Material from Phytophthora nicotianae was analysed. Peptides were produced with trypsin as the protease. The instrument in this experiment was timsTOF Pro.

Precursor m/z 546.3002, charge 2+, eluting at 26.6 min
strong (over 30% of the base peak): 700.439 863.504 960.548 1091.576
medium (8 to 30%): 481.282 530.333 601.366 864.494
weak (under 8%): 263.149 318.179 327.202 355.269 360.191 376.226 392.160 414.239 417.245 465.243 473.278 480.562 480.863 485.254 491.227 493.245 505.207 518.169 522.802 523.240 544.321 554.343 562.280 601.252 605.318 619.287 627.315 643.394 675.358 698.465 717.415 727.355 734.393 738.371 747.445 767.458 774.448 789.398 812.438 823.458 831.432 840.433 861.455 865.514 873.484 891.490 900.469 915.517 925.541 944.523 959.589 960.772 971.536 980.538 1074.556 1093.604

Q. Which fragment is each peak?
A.
318.179: y3
417.245: y4
530.333: y5
601.366: y6
700.439: y7
863.504: y8
960.548: y9
392.160: b3
491.227: b4
562.280: b5
675.358: b6
831.432: b8
360.191: internal PYV

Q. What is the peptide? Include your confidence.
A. MPYVALVGNK (0.99)